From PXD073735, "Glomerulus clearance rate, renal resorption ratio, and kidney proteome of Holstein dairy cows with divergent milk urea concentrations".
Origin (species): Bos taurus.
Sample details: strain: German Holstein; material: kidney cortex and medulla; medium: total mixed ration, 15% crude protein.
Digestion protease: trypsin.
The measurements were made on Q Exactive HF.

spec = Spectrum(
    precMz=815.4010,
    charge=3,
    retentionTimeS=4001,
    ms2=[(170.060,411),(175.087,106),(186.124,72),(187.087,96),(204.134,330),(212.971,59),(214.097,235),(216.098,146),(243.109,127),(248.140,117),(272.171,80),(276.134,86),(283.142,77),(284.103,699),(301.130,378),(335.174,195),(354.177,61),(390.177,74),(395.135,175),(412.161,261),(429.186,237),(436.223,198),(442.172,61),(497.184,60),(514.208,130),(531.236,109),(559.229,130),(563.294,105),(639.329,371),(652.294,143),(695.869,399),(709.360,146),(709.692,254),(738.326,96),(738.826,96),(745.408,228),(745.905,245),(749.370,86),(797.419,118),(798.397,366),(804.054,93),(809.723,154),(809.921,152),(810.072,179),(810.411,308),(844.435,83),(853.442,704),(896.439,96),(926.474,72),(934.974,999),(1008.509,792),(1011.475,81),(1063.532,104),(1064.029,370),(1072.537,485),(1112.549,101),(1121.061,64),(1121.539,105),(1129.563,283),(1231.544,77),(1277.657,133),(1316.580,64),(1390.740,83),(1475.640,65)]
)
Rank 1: WNQFYSEVLGRPTTLSETMGK
Chance of being right: 0.99
Molecular formula: C109H166N28O34S; Precursor mass error: -1.2 ppm; Share of listed intensity explained: 66%; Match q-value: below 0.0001; Observed mass: 2443.181 Da; Residues whose order the peaks leave open: G10-L15, S16-E17, G20-K21
Explained peaks: 934.97 (y_17^2) | 1008.51 (y_18^2) | 853.44 (y_16^2) | 284.10 (b_2-NH3) | 1072.54 (y_19^2) | 695.87 (y_13^2) | 301.13 (b_2) | 639.33 (y_12^2) | 1064.03 (y_19-NH3^2) | 204.13 (y_2) | 1129.56 (y_20^2) | 412.16 (b_3-NH3) | 745.91 (y_14^2 13C) | 429.19 (b_3) | 745.41 (y_14^2) | 436.22 (y_4) | 335.17 (y_3) | 809.72 (p-NH3^3) | 809.92 (y_15^2) | 652.29 (y_6) | 1277.66 (y_12) | 559.23 (b_4-NH3) | 243.11 (internal-NQ) | 248.14 (internal-QF-CO) | 1063.53 (y_19-H2O^2) | 276.13 (internal-QF) | 844.44 (y_16-H2O^2) | 1390.74 (y_13) | 390.18 (internal-NQF) | 186.12 (y_2-H2O)